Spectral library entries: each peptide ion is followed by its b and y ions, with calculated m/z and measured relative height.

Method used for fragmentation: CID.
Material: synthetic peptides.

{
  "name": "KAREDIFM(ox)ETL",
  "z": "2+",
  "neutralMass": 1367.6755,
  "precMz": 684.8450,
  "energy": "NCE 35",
  "peak_list": [[233.150, 4, "y2"], [356.240, 4, "b3"], [362.192, 2, "y3"], [485.283, 7, "b4"], [504.253, 18, "b8++"], [509.228, 7, "y4"], [568.774, 73, "b9++"], [600.310, 38, "b5"], [619.298, 100, "b10++"], [656.296, 18, "y5"], [713.394, 38, "b6"], [769.380, 9, "y6"], [860.462, 36, "b7"], [1007.498, 20, "b8"], [1136.541, 9, "b9"], [1240.588, 11, "y10"]]
}

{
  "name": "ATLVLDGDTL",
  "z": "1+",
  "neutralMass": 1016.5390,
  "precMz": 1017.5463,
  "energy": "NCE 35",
  "peak_list": [[385.245, 7, "b4"], [498.329, 11, "b5"], [520.225, 4, "y5"], [613.356, 20, "b6"], [633.309, 28, "y6"], [670.377, 7, "b7"], [732.377, 11, "y7"], [785.404, 47, "b8"], [845.461, 6, "y8"], [886.452, 100, "b9"]]
}

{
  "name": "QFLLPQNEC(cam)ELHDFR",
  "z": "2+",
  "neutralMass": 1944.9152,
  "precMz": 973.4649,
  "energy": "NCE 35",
  "peak_list": [[322.187, 20, "y2"], [389.218, 15, "b3"], [437.214, 6, "y3"], [502.302, 8, "b4"], [574.273, 8, "y4"], [599.355, 2, "b5"], [674.291, 1, "y10++"], [687.357, 6, "y5"], [722.817, 100, "y11++"], [727.414, 2, "b6"], [755.361, 1, "b12++"], [779.359, 25, "y12++"], [816.400, 4, "y6"], [835.901, 12, "y13++"], [841.457, 3, "b7"], [909.436, 14, "y14++"], [1105.473, 3, "y8"], [1219.516, 8, "y9"], [1259.573, 1, "b10"], [1347.575, 3, "y10"], [1372.657, 3, "b11"], [1444.627, 82, "y11"], [1509.715, 2, "b12"], [1557.711, 5, "y12"], [1624.742, 6, "b13"]]
}

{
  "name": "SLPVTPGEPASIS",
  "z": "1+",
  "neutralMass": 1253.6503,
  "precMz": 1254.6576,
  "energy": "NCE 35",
  "peak_list": [[474.256, 9, "y5"], [498.292, 1, "b5"], [603.298, 1, "y6"], [652.366, 7, "b7"], [757.373, 82, "y8"], [781.409, 18, "b8"], [858.420, 53, "y9"], [949.499, 14, "b10"], [1036.531, 16, "b11"], [1054.542, 100, "y11"], [1149.615, 44, "b12"], [1167.626, 1, "y12"]]
}

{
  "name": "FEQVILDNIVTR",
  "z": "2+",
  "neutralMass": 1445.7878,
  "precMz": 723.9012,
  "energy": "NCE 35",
  "peak_list": [[276.167, 13, "y2"], [277.118, 8, "b2"], [375.235, 17, "y3"], [405.177, 24, "b3"], [472.282, 2, "y8++"], [488.319, 9, "y4"], [504.245, 32, "b4"], [585.846, 25, "y10++"], [602.362, 32, "y5"], [617.329, 48, "b5"], [650.367, 2, "y11++"], [717.389, 58, "y6"], [730.413, 12, "b6"], [830.473, 100, "y7"], [845.440, 15, "b7"], [943.557, 76, "y8"], [959.483, 5, "b8"], [1042.625, 24, "y9"], [1072.567, 16, "b9"], [1170.684, 8, "y10"], [1171.636, 23, "b10"], [1272.683, 7, "b11"]]
}

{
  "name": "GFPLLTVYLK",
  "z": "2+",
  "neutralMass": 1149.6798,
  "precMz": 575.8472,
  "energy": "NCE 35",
  "peak_list": [[205.097, 1, "b2"], [423.260, 2, "y3"], [473.802, 100, "y8++"], [522.329, 2, "y4"], [528.318, 4, "b5"], [623.376, 5, "y5"], [629.366, 2, "b6"], [736.460, 3, "y6"], [849.544, 1, "y7"], [946.597, 9, "y8"], [1004.582, 1, "b9"]]
}

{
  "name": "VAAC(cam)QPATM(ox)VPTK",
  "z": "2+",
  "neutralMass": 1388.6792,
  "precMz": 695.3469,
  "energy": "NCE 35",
  "peak_list": [[242.150, 1, "b3"], [345.213, 17, "y3"], [346.686, 3, "y6++"], [402.181, 5, "b4"], [430.731, 3, "y8++"], [444.282, 6, "y4"], [494.760, 2, "y9++"], [530.239, 22, "b5"], [574.776, 17, "y10++"], [591.317, 4, "y5"], [610.294, 25, "y11++"], [627.292, 2, "b6"], [645.813, 3, "y12++"], [763.402, 3, "y7"], [799.377, 2, "b8"], [860.455, 100, "y8"], [946.412, 4, "b9"], [988.513, 15, "y9"], [1045.480, 18, "b10"], [1148.544, 3, "y10"], [1219.581, 2, "y11"], [1243.581, 2, "b12"]]
}

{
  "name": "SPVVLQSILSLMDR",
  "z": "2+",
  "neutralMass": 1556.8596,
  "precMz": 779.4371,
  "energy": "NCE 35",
  "peak_list": [[284.160, 12, "b3"], [290.146, 4, "y2"], [383.229, 21, "b4"], [421.186, 15, "y3"], [496.313, 26, "b5"], [531.784, 1, "y9++"], [534.270, 24, "y4"], [588.326, 4, "y10++"], [621.302, 68, "y5"], [624.372, 38, "b6"], [637.860, 1, "y11++"], [687.395, 6, "y12++"], [711.404, 35, "b7"], [734.387, 78, "y6"], [735.921, 22, "y13++"], [824.488, 30, "b8"], [847.471, 56, "y7"], [934.503, 100, "y8"], [937.572, 33, "b9"], [1024.604, 11, "b10"], [1062.561, 61, "y9"], [1137.688, 6, "b11"], [1175.645, 64, "y10"], [1268.728, 5, "b12"], [1274.714, 20, "y11"], [1373.782, 3, "y12"], [1383.755, 5, "b13"]]
}

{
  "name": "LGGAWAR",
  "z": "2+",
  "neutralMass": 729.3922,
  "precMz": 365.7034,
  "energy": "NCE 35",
  "peak_list": [[171.113, 40, "b2"], [175.119, 14, "y1"], [228.134, 23, "b3"], [246.156, 16, "y2"], [252.140, 2, "y4++"], [280.651, 5, "y5++"], [299.171, 20, "b4"], [309.161, 3, "y6++"], [432.235, 61, "y3"], [485.251, 6, "b5"], [503.272, 77, "y4"], [556.288, 5, "b6"], [560.294, 100, "y5"], [617.315, 77, "y6"]]
}

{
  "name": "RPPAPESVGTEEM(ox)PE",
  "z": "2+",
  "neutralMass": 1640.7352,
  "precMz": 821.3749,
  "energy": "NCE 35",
  "peak_list": [[245.113, 23, "y2"], [254.161, 2, "b2"], [392.149, 5, "y3"], [422.251, 11, "b4"], [521.191, 2, "y4"], [625.804, 4, "b12++"], [648.346, 9, "b6"], [650.234, 2, "y5"], [699.322, 44, "b13++"], [735.378, 7, "b7"], [747.848, 9, "b14++"], [751.281, 3, "y6"], [808.303, 10, "y7"], [834.447, 21, "b8"], [891.468, 5, "b9"], [907.371, 4, "y8"], [992.516, 9, "b10"], [994.403, 5, "y9"], [1121.559, 16, "b11"], [1220.499, 15, "y11"], [1250.601, 18, "b12"], [1388.589, 5, "y13"], [1397.637, 100, "b13"]]
}

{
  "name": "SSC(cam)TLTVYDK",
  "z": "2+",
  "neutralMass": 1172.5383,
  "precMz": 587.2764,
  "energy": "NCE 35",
  "peak_list": [[175.071, 6, "b2"], [262.140, 18, "y2"], [335.102, 5, "b3"], [369.705, 3, "y6++"], [425.203, 54, "y3"], [436.150, 13, "b4"], [500.244, 100, "y8++"], [524.271, 31, "y4"], [543.760, 18, "y9++"], [549.234, 35, "b5"], [625.319, 77, "y5"], [650.281, 10, "b6"], [738.403, 41, "y6"], [749.350, 13, "b7"], [839.451, 69, "y7"], [912.413, 14, "b8"], [999.482, 47, "y8"], [1027.440, 16, "b9"]]
}

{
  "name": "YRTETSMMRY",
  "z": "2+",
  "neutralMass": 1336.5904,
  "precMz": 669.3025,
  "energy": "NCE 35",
  "peak_list": [[320.172, 4, "b2"], [338.182, 3, "y2"], [421.219, 1, "b3"], [469.223, 2, "y3"], [550.262, 11, "b4"], [578.766, 26, "b9++"], [587.771, 100, "y9++"], [600.263, 2, "y4"], [651.310, 6, "b5"], [687.295, 5, "y5"], [738.342, 2, "b6"], [788.343, 18, "y6"], [869.382, 12, "b7"], [917.386, 5, "y7"], [1000.423, 14, "b8"], [1018.433, 24, "y8"]]
}